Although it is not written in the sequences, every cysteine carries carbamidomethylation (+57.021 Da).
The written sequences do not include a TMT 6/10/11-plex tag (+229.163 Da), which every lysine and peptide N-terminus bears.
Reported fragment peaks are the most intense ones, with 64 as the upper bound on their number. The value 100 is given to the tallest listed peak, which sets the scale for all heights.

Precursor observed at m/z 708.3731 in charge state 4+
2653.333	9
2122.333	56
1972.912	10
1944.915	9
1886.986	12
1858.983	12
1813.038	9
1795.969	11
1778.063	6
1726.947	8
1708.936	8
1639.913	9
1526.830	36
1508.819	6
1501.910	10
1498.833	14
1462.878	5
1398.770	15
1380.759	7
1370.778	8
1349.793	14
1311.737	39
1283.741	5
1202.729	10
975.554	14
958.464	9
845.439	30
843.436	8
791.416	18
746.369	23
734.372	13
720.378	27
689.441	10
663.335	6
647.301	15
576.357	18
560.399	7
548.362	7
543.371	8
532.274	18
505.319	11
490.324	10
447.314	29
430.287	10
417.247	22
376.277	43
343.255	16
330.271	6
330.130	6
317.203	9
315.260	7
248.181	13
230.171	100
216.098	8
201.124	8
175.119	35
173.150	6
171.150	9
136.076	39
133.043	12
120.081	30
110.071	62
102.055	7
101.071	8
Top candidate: IFDDAYKSQLSCVVVDDIER - 0.99
Mods: only the fixed ones | Molecular formula: C119[13C]8H202N28[15N]2O40S | Monoisotopic mass: 2829.4624 Da | Share of listed intensity explained: 58% | Cleavages seen: 16 of 19 | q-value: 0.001 | Protein: Vesicle-fusing ATPase (NSF, P46459) | Position in protein: 588-607 | Organism: Homo sapiens | Order not fixed by the main ion series: Y6-K7, I18-E19
Fragment assignments: [(175.119, "y1"), (417.247, "y3"), (532.274, "y4"), (647.301, "y5"), (746.369, "y6"), (845.439, "y7"), (343.255, "b1"), (490.324, "b2"), (720.378, "b4"), (791.416, "b5"), (1311.737, "b7"), (1398.770, "b8"), (1526.830, "b9"), (1639.913, "b10"), (1726.947, "b11"), (1886.986, "b12"), (1858.983, "y14-18"), (1380.759, "b8-18"), (1508.819, "b9-18"), (1708.936, "b11-18"), (315.260, "a1"), (1283.741, "a7"), (1370.778, "a8"), (1498.833, "a9"), (201.124, "internal LS"), (216.098, "internal SQ"), (330.130, "internal VDD"), (101.071, "immonium Q"), (102.055, "immonium E"), (120.081, "immonium F"), (133.043, "immonium C(cam)"), (136.076, "immonium Y"), (230.171, "cleaved tag")]

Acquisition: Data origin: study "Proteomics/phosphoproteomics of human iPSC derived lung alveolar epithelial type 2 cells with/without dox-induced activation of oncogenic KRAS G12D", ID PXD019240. Biological source: Homo sapiens. Experimental condition: strain: iPSC line with NKX2-1 GFP and SFTPC tdTomato reporters; material: iPSC-derived alveolar epithelial type 2 cells; genotype: doxycycline-inducible KRAS G12D in AAVS1; extract: whole proteome; tmt mix: doxycycline vs vehicle. The digest was prepared with trypsin. Note that the instrument was Q Exactive HF-X. The peak lists were processed by MaxQuant, which moves fragments of known charge to their 1+ m/z.